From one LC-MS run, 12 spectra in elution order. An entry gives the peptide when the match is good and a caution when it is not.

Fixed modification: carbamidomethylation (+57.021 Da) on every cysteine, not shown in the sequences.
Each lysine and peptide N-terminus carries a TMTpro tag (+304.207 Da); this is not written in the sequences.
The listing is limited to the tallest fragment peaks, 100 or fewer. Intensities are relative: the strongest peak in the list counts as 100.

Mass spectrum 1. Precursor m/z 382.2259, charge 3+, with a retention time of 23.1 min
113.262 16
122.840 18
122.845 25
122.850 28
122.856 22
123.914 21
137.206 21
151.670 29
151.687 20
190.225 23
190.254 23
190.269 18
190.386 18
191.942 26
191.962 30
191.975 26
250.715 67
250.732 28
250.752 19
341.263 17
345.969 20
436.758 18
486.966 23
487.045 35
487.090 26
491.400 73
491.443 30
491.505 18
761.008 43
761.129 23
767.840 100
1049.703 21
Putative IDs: unidentified

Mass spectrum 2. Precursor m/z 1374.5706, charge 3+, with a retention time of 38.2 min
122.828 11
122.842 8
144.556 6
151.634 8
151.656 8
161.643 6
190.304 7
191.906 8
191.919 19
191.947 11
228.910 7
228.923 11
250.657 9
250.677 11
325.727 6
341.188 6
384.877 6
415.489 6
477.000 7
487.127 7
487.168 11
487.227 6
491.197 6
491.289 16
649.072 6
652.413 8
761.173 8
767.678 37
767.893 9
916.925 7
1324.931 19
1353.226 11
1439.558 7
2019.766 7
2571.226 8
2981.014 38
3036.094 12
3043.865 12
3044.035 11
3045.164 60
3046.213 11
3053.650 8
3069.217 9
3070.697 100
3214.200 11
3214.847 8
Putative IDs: no confident match

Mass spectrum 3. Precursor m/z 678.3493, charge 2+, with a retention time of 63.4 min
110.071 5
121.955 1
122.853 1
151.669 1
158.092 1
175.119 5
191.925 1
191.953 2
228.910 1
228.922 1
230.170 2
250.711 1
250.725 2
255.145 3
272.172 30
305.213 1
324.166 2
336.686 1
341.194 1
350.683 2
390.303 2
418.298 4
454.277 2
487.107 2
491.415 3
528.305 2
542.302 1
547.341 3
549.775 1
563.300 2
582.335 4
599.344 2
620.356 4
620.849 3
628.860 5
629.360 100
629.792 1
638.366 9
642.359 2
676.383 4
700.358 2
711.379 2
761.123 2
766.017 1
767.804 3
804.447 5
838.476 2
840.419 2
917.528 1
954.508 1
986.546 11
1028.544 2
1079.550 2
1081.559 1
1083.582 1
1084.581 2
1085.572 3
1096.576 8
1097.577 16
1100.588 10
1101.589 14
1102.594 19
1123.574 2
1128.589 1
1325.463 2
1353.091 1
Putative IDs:
- LEEQLS(ph)PR, probability 95%
Mods: phosphorylation on S6
Fragment ions: 175.119 y1; 272.172 y2; 418.298 b1; 547.341 b2; 676.383 b3; 804.447 b4; 917.528 b5; 158.092 y1-NH3; 255.145 y2-NH3; 341.194 y3-H3PO4; 454.277 y4-H3PO4; 582.335 y5-H3PO4; 711.379 y6-H3PO4; 840.419 y7-H3PO4; 986.546 b6-H3PO4; 390.303 a1; 629.360 precursor-H3PO4++; 305.213 tag ion

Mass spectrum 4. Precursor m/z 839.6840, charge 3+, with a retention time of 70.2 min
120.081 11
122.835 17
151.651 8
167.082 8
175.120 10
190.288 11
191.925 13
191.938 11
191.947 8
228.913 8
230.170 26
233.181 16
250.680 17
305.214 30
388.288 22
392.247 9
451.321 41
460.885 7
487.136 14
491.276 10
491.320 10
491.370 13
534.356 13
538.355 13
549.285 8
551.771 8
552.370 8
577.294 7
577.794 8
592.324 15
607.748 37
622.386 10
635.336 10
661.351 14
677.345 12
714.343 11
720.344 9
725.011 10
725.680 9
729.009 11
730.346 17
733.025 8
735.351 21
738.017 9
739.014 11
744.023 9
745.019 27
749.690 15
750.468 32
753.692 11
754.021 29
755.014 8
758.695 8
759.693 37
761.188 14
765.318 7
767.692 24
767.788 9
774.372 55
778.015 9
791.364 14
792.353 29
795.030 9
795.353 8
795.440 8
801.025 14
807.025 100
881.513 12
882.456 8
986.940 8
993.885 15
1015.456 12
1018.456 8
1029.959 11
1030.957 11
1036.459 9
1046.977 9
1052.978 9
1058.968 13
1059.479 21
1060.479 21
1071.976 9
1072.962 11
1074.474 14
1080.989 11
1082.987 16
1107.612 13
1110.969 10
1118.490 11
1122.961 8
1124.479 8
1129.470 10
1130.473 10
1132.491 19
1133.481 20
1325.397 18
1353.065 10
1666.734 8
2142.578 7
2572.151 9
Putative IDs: not identified

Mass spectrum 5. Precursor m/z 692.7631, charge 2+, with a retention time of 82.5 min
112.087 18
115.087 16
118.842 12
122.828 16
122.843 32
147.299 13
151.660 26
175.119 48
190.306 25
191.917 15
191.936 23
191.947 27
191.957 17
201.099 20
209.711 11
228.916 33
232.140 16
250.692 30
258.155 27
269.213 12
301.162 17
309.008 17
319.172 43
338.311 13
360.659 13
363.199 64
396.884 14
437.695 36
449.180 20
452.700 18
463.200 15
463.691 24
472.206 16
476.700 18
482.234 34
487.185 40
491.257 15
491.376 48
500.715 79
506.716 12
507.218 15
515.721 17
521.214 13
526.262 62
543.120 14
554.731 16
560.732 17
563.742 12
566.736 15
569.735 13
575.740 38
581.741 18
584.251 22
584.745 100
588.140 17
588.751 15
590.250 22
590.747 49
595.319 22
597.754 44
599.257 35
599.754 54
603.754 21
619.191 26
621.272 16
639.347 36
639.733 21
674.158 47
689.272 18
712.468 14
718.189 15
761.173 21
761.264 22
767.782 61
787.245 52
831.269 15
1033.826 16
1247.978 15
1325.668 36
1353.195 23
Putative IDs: none found

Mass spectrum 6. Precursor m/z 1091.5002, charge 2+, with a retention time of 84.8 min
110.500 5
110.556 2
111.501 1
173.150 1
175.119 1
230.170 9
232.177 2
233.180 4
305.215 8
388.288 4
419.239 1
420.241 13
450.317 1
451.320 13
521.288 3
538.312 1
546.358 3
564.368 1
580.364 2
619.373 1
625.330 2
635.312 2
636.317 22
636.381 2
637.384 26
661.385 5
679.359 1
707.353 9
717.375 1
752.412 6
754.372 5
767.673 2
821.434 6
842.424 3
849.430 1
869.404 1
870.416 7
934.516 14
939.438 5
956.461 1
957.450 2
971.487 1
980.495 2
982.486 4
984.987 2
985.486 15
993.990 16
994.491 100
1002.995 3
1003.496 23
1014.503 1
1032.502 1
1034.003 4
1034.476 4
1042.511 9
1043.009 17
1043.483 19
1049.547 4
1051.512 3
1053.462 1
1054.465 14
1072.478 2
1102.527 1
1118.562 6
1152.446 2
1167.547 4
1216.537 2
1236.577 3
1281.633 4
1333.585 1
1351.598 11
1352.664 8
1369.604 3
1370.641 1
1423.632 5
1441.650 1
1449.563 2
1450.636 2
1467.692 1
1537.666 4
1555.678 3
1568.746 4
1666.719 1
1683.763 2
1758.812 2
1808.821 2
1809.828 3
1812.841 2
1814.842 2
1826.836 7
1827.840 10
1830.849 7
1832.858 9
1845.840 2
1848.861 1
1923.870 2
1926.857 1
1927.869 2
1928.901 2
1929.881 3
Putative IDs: unassigned

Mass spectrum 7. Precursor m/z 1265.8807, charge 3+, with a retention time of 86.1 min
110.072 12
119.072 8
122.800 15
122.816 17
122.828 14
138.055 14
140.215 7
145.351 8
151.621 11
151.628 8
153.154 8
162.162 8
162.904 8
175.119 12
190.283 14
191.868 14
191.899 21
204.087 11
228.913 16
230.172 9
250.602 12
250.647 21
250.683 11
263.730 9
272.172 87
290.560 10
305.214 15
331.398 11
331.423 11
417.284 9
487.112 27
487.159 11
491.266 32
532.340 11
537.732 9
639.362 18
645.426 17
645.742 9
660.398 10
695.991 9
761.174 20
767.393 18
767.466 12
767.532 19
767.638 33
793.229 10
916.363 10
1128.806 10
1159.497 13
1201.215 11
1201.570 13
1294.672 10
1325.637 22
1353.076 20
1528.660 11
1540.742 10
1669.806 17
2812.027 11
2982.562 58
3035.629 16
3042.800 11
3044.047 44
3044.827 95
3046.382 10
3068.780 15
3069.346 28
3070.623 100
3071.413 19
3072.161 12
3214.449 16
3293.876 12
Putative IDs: no reliable match

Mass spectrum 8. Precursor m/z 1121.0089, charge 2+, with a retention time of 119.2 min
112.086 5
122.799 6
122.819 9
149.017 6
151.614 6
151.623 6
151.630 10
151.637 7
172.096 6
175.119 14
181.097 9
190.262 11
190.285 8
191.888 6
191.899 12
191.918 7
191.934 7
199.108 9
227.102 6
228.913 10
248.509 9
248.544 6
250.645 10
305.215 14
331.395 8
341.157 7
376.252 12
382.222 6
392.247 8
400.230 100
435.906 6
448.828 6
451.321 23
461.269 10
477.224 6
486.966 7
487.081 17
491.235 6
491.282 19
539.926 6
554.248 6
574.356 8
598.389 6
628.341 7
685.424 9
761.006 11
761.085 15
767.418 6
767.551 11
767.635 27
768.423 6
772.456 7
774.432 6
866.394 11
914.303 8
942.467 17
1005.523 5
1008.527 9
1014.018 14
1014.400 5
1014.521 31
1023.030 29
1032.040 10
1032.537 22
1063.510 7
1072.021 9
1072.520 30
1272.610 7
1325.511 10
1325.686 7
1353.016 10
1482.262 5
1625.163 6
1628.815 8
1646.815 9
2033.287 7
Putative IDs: none found

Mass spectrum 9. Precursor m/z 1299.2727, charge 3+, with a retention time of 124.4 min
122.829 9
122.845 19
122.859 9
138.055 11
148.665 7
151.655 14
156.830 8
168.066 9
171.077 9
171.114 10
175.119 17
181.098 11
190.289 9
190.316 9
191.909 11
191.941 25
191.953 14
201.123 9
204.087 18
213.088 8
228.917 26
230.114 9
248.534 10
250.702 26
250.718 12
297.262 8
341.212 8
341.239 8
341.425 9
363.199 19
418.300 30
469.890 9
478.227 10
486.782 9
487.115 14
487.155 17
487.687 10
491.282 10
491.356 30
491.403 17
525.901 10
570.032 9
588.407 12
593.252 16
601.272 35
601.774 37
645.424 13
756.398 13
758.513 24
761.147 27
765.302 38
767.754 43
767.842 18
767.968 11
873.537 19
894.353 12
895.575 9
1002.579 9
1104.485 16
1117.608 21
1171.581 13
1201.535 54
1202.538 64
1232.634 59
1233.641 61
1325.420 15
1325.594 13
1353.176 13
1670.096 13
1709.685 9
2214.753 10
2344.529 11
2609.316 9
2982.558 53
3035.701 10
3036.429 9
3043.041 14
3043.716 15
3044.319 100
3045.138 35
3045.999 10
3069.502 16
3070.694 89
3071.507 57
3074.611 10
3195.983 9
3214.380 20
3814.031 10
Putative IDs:
- LGLGIDEDDPTVDDTSAAVTEEM(ox)PPLEGDDDTSR, probability 90%
Mods: oxidation on M23
Fragment ions: 175.119 y1; 363.199 y3; 478.227 y4; 593.252 y5; 765.302 y7; 894.353 y8; 1104.485 y10; 1201.535 y11; 601.272 y11++; 418.300 b1; 588.407 b3; 645.424 b4; 758.513 b5; 873.537 b6; 1002.579 b7; 1117.608 b8; 1232.634 b9; 230.114 internal-SAA; 601.774 y11++ M+1; 1202.538 y11 M+1; 1233.641 b9 M+1

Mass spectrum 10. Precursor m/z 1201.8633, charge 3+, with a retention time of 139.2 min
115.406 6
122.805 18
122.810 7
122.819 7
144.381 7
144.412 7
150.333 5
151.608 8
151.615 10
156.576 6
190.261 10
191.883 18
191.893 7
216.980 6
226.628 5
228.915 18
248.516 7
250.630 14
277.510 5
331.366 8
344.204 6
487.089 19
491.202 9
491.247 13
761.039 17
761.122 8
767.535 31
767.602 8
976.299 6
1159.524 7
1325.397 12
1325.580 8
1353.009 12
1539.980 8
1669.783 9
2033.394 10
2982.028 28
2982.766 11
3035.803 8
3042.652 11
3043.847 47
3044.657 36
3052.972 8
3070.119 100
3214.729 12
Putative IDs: no peptide assigned

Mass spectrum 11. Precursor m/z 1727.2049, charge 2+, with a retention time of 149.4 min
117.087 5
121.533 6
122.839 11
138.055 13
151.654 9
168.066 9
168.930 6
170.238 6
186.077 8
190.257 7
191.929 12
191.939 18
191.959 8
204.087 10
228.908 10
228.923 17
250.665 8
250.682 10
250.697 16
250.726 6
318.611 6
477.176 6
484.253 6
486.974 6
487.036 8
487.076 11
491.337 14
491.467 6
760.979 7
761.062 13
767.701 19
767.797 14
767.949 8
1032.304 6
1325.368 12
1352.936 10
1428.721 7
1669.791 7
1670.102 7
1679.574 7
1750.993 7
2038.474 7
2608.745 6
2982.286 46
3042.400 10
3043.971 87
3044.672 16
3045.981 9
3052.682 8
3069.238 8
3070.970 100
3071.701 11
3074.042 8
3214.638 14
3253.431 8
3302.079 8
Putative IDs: unidentified

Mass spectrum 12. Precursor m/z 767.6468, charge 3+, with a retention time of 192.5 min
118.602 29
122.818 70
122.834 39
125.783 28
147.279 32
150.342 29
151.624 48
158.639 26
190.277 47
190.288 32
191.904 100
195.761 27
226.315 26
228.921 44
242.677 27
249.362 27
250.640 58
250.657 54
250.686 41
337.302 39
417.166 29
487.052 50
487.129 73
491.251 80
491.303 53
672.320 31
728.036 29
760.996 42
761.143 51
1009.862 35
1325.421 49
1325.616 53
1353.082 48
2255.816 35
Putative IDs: no reliable match

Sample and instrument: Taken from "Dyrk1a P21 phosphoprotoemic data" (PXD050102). Species sampled: Mus musculus. The study characterises knock-in mice carrying a human autism-linked Dyrk1a frameshift mutation (I48K) and tests whether early chronic lithium treatment rescues their phenotypes. Whole-brain phospho-proteomes were compared between wild-type and mutant mice, vehicle- or lithium-treated, at postnatal day 21. Only two fraction runs are deposited, so each run likely holds several conditions. Sample details: material: whole brain; time: postnatal day 21; extract: phosphopeptide immunoaffinity enrichment. Digested with trypsin. For these measurements the instrument was Orbitrap Fusion and fragmentation was done by HCD.